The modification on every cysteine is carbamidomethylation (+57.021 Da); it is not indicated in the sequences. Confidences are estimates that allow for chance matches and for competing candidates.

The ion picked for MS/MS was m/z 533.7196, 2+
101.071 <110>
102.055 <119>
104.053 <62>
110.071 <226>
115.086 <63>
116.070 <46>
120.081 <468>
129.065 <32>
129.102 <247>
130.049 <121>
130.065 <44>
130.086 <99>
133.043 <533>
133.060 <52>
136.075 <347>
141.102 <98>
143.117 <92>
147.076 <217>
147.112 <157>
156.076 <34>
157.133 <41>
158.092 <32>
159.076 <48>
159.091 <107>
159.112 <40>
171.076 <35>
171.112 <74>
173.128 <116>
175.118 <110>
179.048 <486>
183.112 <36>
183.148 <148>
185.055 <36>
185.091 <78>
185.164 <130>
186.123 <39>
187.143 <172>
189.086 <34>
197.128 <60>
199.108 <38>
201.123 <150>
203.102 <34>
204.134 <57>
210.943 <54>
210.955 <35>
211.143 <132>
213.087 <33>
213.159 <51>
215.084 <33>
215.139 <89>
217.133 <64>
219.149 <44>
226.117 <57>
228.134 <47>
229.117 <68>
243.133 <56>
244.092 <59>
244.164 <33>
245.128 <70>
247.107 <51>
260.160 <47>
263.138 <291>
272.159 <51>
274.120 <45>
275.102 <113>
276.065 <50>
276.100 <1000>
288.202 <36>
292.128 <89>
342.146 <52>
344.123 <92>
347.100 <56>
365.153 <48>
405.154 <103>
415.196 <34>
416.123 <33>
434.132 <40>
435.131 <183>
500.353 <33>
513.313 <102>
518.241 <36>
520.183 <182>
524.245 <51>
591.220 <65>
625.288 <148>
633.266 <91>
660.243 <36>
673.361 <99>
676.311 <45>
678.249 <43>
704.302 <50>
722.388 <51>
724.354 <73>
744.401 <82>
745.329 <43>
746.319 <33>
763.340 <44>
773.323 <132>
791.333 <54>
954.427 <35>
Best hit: LPFCDASPC, probability 0.99
Modifications: only the fixed ones
Molecular formula: C45H67N11O15S2
Calculated monoisotopic mass: 1065.4260 Da
Precursor error: -1.2 ppm
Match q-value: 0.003
From protein: Counting factor 60-like (LOC116299823, A0A6P8I8L1)
Protein positions: 396-404
Cleavage: one end was not made by the enzyme
Labelled peaks:
y1	179.05
y2	276.10
b2	211.14
b4	518.24
b5	633.27
b6	704.30
b7	791.33
b7-H2O	773.32
a2	183.15
a6	676.31
a7	763.34
int(CDA)	347.10
int(PFC)	405.15
int(CDAS)	434.13
int(PFCD)	520.18
int(PFCDA)	591.22
int(PFCDAS)	678.25
immonium F	120.08
immonium C(cam)	133.04

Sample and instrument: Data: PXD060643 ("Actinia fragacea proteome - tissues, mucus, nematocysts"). The specimen is from Actinia fragacea. The sample: extract: SDT buffer protein extract, trypsin digest. The protease here was trypsin. Instrument = Q Exactive HF; fragmentation = HCD.